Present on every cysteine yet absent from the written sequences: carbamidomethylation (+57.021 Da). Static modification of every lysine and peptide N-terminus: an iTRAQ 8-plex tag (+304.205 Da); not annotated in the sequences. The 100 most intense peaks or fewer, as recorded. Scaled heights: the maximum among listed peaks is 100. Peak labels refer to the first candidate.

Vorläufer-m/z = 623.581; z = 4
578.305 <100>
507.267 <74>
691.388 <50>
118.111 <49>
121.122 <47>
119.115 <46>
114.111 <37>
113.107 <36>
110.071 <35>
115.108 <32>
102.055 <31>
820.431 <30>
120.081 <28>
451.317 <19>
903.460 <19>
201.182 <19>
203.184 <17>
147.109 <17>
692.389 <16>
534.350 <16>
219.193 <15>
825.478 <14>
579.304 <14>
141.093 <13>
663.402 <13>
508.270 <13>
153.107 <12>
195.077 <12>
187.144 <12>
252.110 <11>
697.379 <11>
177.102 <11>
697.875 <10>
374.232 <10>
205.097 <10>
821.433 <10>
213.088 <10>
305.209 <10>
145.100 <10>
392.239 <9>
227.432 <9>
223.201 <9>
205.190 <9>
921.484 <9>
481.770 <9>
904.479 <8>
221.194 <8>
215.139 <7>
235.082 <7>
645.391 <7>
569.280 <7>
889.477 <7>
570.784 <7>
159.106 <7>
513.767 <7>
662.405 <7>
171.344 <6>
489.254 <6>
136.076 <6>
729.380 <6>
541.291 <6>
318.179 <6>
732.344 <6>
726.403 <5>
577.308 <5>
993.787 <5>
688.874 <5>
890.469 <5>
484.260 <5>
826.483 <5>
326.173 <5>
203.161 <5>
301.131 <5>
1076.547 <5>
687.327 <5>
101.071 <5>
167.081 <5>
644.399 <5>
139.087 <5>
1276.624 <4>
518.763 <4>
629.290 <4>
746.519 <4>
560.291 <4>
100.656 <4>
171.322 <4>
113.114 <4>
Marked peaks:
451.317  y1
726.403  y3
889.477  y4
513.767  y5^2
570.784  y6^2
729.380  y9^2
392.239  b1
507.267  b2
578.305  b3
691.388  b4
820.431  b5
921.484  b6
534.350  y2-CH4SO
662.405  y3-CH4SO
481.770  y5-CH4SO^2
697.379  y9-CH4SO^2
489.254  b2-H2O
560.291  b3-H2O
903.460  b6-H2O
177.102  internal-GF-CO
187.144  internal-TL-CO
205.097  internal-GF
215.139  internal-TL
252.110  internal-NH
318.179  internal-LGF
101.071  imm. Q
102.055  imm. E
110.071  imm. H
136.076  imm. Y
305.209  intact tag
113.107  reporter ion
113.114  reporter ion
114.111  reporter ion
115.108  reporter ion
118.111  reporter ion
119.115  reporter ion
121.122  reporter ion
508.270  b2+i
579.304  b3+i
692.389  b4+i
697.875  y9-CH4SO^2+i
821.433  b5+i
Best hit: SDALETLGFLNHYQM(ox)K
Match confidence: near certain
Bond coverage: 12 of 15; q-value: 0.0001; Observed mass: 2490.295 Da; Order not fixed by the main ion series: G8-L10, Q14-M15

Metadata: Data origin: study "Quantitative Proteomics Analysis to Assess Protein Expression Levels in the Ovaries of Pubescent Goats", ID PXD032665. The sample under study is from Capra hircus. Conditions of this sample: strain: Anhui white goat; material: ovary; itraq mix: prepubertal and pubertal ovaries. Enzyme used for proteolysis: trypsin. Instrument of acquisition: Q Exactive HF.